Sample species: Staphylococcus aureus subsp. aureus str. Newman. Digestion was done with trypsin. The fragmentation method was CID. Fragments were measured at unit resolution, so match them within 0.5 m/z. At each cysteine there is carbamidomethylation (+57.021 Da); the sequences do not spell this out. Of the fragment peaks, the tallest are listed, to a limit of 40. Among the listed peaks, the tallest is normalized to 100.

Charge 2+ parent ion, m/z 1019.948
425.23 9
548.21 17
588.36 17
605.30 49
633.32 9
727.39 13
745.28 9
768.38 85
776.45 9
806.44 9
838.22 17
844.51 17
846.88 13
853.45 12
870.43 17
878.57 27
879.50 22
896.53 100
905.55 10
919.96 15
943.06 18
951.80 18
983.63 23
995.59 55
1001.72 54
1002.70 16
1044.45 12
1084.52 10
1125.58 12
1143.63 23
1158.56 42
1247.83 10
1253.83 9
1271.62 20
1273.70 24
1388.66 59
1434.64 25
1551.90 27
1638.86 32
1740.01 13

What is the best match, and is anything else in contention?
AEVTSYDDYVQYGGESGAK
P(correct): 99%

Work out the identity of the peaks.
- 548.21: y6
- 605.30: y7
- 768.38: y8
- 896.53: y9
- 995.59: y10
- 1158.56: y11
- 1273.70: y12
- 1388.66: y13
- 1551.90: y14
- 776.45: y14²⁺
- 1638.86: y15
- 870.43: y16²⁺
- 919.96: y17²⁺
- 1044.45: b9
- 1143.63: b10
- 1271.62: b11
- 1434.64: b12
- 588.36: y7-NH3
- 878.57: y9-H2O
- 633.32: b6-H2O
- 1125.58: b10-H2O
- 853.45: a8

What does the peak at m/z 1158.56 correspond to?
m/z 1158.56 = y11; the last 11 residues (YVQYGGESGAK), charge 1+.